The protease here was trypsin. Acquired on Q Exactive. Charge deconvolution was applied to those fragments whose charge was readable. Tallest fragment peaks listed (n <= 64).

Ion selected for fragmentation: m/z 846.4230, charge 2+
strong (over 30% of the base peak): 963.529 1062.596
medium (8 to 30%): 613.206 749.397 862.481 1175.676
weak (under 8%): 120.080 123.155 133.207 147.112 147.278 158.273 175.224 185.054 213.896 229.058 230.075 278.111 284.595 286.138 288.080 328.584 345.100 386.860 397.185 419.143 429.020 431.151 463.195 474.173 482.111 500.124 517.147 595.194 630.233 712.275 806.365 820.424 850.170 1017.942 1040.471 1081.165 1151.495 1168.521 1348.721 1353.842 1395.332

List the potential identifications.
DNDGDLVTITSTAELK
Estimated probability: 0.99

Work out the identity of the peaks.
147.112 -> y1, 230.075 -> b2, 286.138 -> int(GDL), 288.080 -> int(DGD), 345.100 -> b3, 500.124 -> b5-NH3, 517.147 -> b5, 613.206 -> b6-NH3, 630.233 -> b6, 712.275 -> b7-NH3, 749.397 -> y7, 862.481 -> y8, 963.529 -> y9, 1062.596 -> y10, 1175.676 -> y11

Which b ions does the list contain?
b2, b3, b5 and b6.